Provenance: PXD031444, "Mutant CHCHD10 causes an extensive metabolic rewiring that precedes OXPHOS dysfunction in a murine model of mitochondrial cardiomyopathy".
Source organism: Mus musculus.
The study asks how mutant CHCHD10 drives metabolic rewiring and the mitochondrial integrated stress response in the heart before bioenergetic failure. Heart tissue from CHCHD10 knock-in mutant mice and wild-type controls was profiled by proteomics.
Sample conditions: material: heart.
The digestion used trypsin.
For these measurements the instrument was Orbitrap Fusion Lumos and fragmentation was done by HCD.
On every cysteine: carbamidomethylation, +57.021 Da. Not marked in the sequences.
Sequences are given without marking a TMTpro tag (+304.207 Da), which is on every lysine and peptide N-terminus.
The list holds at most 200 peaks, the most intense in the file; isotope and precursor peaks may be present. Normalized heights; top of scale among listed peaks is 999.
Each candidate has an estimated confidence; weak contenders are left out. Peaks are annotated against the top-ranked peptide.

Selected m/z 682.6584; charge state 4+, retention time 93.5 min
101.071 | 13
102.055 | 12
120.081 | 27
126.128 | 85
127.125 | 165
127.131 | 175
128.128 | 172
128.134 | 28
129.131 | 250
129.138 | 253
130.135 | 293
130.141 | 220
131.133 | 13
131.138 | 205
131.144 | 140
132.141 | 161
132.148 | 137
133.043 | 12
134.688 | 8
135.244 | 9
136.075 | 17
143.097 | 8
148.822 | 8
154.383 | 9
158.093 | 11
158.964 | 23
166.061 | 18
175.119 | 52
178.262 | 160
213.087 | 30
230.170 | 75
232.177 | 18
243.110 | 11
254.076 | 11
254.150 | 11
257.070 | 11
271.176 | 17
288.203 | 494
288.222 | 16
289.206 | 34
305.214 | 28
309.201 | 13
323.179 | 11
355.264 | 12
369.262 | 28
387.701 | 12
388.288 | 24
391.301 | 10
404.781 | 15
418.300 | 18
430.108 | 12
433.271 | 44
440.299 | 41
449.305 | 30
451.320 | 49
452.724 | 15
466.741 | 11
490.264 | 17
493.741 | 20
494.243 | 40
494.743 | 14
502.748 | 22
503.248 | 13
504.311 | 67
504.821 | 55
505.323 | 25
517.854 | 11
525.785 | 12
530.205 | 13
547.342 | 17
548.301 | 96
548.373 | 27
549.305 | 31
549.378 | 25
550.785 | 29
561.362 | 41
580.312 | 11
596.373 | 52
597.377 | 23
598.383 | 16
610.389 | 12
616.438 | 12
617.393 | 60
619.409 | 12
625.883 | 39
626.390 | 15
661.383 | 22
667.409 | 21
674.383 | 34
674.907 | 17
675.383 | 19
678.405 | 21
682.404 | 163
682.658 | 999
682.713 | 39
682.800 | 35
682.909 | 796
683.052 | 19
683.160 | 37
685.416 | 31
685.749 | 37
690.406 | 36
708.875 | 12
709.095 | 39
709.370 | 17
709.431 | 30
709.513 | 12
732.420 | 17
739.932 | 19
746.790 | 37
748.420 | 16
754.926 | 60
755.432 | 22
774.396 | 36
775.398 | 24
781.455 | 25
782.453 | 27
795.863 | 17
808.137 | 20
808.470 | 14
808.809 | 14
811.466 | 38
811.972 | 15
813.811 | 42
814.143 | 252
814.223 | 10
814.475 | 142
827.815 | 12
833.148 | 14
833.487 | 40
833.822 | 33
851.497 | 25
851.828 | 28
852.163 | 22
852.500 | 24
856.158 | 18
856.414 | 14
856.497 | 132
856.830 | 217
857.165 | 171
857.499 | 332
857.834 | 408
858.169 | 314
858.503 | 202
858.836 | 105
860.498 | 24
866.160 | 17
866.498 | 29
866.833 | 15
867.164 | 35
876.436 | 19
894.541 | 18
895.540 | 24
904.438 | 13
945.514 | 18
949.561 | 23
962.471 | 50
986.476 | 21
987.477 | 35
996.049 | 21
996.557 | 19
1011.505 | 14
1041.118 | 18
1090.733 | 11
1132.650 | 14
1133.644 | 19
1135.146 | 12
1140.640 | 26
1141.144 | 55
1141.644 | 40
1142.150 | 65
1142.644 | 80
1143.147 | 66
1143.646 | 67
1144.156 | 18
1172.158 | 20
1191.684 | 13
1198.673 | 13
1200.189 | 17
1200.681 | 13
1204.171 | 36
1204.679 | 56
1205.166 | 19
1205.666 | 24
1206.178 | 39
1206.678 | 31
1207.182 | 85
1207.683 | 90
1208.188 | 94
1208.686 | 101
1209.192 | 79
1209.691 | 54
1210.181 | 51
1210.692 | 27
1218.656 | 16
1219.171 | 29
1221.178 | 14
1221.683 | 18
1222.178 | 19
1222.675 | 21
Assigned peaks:
y1+ 175.12
y2+ 288.20
y4+ 490.26
y6+ 674.38
y8++ 610.39
y9++ 674.91
y12++ 860.50
y15++ 996.05
b1++ 369.26
b2++ 404.78
b3++ 440.30
b4++ 504.82
b5++ 561.36
b6++ 625.88
b7++ 690.41
b8++ 754.93
b9++ 811.47
b10+++ 685.42
b11+++ 709.10
b12+++ 746.79
b14+++ 814.14
y1-NH3+ 158.09
y2-NH3+ 271.18
y12-H2O++ 851.50
parent-NH3++++ 678.41
parent++++ 682.66
imm. E 102.06
cleaved tag 305.21
tag reporter 126.13
tag reporter 127.13
tag reporter 127.13
tag reporter 128.13
tag reporter 128.13
tag reporter 129.13
tag reporter 129.14
tag reporter 130.14
tag reporter 130.14
tag reporter 131.13
tag reporter 131.14
tag reporter 131.14
tag reporter 132.14
tag reporter 132.15
y2+ 13C 289.21
b4++ 13C 505.32
b6++ 13C 626.39
y6+ 13C 675.38
parent++++ 13C 682.91
parent++++ 13C2 683.16
b10+++ 13C 685.75
b11+++ 13C 709.43
b8++ 13C 755.43
b9++ 13C 811.97
b14+++ 13C 814.48
y15++ 13C 996.56
Proposed sequence: KAAELEEELKALSDLR
Assignment confidence: high
Modifications: only the fixed ones
Bond coverage: 14 of 15
From protein: Protein phosphatase 1 regulatory subunit 12C (Ppp1r12c, Q3UMT1)
Residues: 745-760
Organism: Mus musculus
Order taken from the database: S13-D14